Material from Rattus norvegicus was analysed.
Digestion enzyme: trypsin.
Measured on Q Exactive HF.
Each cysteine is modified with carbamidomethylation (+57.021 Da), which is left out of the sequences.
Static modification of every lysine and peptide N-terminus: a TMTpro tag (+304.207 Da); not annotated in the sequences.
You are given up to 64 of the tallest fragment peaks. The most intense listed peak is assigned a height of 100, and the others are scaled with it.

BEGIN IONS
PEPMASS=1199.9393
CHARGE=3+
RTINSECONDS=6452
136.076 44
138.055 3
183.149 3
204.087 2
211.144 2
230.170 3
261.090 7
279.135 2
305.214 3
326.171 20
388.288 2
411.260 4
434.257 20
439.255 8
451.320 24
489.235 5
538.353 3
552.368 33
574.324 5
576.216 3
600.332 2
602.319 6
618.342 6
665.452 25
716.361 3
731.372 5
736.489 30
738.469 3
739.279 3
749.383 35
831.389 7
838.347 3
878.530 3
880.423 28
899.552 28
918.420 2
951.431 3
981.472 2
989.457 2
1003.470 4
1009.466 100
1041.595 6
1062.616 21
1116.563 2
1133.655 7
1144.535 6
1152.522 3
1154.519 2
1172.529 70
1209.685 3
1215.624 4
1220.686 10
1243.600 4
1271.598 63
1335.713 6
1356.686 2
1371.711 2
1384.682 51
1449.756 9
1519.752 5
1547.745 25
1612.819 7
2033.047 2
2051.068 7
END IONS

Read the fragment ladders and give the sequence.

The precursor m/z of 1199.9393 at charge 3+ translates to a neutral mass of 3596.796 Da.

Stepping through the y ions from the C-terminus, beginning from water plus a proton (19.018):
y1 451.320: +432.302 = K(+304.21)
y2 552.368: +101.048 = T
y3 665.452: +113.084 = L/I
y4 736.489: +71.037 = A
y5 899.552: +163.063 = Y
y6 1062.616: +163.064 = Y
y7 1133.655: +71.039 = A
y8 1220.686: +87.031 = S
y9 1335.713: +115.027 = D
y10 1449.756: +114.043 = N
y11 1612.819: +163.063 = Y
y? 2051.068: +438.249 = an open gap
Spacing between the final y ion and MH+: 1546.74 = an open gap

b ladder, starting at 1.007 for a proton, read from the N-terminus:
b1 434.257: +433.250 = E with the terminal +304.21
b3 618.342: +184.085 = a gap, perhaps P + S
b4 749.383: +131.041 = M
b5 880.423: +131.040 = M
b6 1009.466: +129.043 = E
b7 1172.529: +163.063 = Y
b8 1271.598: +99.069 = V
b9 1384.682: +113.084 = L/I
b10 1547.745: +163.063 = Y

That gives E{184.085}MMEYVLY{438.249}YNDSAYYALTK; these steps do not settle the rest. L stands for leucine or isoleucine, which have the same mass.

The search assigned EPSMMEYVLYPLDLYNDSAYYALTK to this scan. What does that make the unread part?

PS weighs 184.085, for the gap of 184.085.
PLDL weighs 438.248, for the gap of 438.249.
The peptide's calculated mass is 3596.796 Da.

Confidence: high, 99%
Explained peaks: 136.076 -> immonium Y, 183.149 -> PL-CO internal, 211.144 -> PL internal, 261.090 -> ME internal, 305.214 -> intact tag, 326.171 -> PLD internal, 434.257 -> b1, 439.255 -> PLDL internal, 451.320 -> y1, 489.235 -> YPLD internal, 552.368 -> y2, 576.216 -> PSMME internal, 600.332 -> b3-H2O, 602.319 -> PLDLY internal, 618.342 -> b3, 665.452 -> y3, 716.361 -> PLDLYN internal, 731.372 -> b4-H2O, 736.489 -> y4, 739.279 -> PSMMEY internal, 749.383 -> b4, 880.423 -> b5, 899.552 -> y5, 981.472 -> a6, 1009.466 -> b6, 1062.616 -> y6, 1133.655 -> y7, 1144.535 -> a7, 1154.519 -> b7-H2O, 1172.529 -> b7, 1220.686 -> y8, 1243.600 -> a8, 1271.598 -> b8, 1335.713 -> y9, 1356.686 -> a9, 1384.682 -> b9, 1449.756 -> y10, 1519.752 -> a10, 1547.745 -> b10, 1612.819 -> y11, 2033.047 -> y15-H2O, 2051.068 -> y15